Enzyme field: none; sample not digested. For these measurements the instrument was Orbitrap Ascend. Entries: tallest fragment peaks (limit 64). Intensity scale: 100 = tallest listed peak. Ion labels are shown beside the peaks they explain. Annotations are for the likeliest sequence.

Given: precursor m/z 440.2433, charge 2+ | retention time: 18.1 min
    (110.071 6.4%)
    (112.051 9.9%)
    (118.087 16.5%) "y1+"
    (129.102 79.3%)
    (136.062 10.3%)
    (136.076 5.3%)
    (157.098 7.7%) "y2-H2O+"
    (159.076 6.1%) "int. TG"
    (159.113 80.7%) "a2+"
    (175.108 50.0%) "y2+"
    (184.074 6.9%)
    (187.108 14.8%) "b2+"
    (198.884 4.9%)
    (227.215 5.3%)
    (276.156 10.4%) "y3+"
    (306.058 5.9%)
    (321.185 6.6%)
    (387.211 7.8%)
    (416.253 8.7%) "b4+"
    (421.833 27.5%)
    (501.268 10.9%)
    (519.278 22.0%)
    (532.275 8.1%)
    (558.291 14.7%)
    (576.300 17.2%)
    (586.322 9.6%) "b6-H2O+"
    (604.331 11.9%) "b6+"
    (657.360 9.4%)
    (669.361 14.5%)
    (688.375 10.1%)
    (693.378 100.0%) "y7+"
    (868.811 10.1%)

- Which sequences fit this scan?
  SVKTSTTGV 99%